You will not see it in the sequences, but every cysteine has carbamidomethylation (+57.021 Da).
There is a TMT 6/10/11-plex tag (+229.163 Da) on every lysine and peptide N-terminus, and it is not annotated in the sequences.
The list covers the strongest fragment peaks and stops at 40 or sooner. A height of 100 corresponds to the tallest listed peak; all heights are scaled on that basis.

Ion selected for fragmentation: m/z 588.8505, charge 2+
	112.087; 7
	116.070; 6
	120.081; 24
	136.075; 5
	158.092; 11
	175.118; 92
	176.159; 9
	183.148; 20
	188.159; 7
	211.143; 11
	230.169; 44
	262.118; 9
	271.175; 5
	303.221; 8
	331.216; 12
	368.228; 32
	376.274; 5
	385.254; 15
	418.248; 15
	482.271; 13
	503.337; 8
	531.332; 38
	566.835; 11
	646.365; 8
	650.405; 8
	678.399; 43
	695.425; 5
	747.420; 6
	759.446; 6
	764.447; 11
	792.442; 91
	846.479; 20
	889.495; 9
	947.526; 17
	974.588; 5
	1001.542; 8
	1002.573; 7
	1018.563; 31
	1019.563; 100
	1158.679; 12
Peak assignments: y1 175.118, y3 385.254, y5 646.365, y6 759.446, y7 846.479, b1 331.216, b2 418.248, b3 531.332, b4 678.399, b5 792.442, b6 889.495, b7 1002.573, y1-17 158.092, y2-17 271.175, y3-17 368.228, y4-17 482.271, a1 303.221, a3 503.337, a4 650.405, a5 764.447, a7 974.588, int PI-28 183.148, int PI 211.143, int FN 262.118, R-17 immonium 112.087, F immonium 120.081, intact tag 230.169
Peptide call: TSLFNPIR (prob. 0.99)
Molecular formula: C51[13C]4H90N13[15N]O14; Theoretical neutral mass: 1175.6865 Da; Mass error: -0.1 ppm; Bonds covered: 7 of 7; From protein: Calx-beta domain-containing protein (NEMVEDRAFT_v1g246781, A7SQL7); Residues: 316-323; Neutral mass: 1175.686 Da; Order not shown by the fragments: none

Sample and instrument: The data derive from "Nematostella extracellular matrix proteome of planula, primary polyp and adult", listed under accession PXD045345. The sample was taken from Nematostella vectensis. Sample details: material: decellularized mesoglea (extracellular matrix). Digestion protease: trypsin. MS instrument: Q Exactive.